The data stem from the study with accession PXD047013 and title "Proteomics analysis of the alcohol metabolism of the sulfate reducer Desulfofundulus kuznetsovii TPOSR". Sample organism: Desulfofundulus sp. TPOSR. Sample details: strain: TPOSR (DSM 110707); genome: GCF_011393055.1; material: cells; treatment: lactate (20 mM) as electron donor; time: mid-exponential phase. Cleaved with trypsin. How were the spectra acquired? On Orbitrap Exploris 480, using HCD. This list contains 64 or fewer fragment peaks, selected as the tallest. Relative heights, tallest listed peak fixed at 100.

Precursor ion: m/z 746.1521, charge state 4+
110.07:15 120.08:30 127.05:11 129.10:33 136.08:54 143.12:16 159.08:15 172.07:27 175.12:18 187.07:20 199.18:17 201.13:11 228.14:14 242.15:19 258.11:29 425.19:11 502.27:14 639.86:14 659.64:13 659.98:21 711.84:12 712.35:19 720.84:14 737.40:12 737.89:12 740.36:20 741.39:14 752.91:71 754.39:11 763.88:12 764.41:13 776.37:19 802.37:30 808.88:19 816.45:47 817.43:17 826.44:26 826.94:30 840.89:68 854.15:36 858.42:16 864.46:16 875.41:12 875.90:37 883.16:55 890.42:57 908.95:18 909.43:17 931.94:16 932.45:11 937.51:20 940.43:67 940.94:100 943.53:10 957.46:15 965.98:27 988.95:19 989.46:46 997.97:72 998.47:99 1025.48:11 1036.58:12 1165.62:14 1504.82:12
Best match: GNYSLGVREQLIFPEIEYDKIDKVR
Chance of being right: 90%
Share of listed intensity explained: 30%; Bonds covered: 11 of 24; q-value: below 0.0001; Protein: Large ribosomal subunit protein uL5 (rplE, A0A1M6G908); Order taken from the database: G1-N2, G6-V7, R8-I12, P14-E15, Y18-V24
Peak identities: F immonium (120.08); Y immonium (136.08); b2 (172.07); y1 (175.12); y12^3 (502.27); y10^2 (639.86); y12^2 (752.91); y18^3 (764.41); y20^3 (816.45); y13-18^2 (817.43); y13^2 (826.44); y13^2 M+1 (826.94); y21^3 (854.15); y22^3 (883.16); y23^3 (937.51); y8 (1036.58); y9 (1165.62); y12 (1504.82)